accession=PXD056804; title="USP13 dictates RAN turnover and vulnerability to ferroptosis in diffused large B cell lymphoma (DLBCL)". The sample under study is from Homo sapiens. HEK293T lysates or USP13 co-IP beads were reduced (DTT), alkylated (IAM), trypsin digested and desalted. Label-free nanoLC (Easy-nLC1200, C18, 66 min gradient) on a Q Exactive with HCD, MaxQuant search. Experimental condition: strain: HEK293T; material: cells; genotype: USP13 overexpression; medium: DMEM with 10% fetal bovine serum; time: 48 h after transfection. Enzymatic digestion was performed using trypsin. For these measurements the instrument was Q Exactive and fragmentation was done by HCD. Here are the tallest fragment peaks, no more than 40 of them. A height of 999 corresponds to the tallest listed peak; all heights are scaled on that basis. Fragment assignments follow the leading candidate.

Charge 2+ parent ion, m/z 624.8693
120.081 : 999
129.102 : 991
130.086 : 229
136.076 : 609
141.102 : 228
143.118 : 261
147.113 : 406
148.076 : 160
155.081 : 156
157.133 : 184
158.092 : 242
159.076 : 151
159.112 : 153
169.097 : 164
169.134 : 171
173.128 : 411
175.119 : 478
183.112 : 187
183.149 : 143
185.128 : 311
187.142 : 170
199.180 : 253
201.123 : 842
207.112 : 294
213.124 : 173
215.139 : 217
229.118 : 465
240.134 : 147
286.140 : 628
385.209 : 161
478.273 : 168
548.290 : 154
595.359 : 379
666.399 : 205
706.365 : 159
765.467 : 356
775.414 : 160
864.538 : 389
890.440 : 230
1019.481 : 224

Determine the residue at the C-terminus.
Lysine [K].

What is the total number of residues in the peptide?
Peptide length = 12 residues.

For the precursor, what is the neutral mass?
The neutral mass is 1247.724 Da, from (m/z − 1.00728) × 2.

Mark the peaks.
ion	m/z
y1	147.113
y5	595.359
y6	666.399
y7	765.467
y8	864.538
b2	229.118
b3	286.140
b4	385.209
y1-H2O	129.102
y1-NH3	130.086
a2	201.123

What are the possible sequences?
N[+0.9840]LGVVVAPHTLK
P(correct): 98%

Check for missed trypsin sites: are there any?
It has none.

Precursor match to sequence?
Theoretical m/z 624.8692; mass error +0.2 ppm.

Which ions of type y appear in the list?
y1, y5, y6, y7 and y8.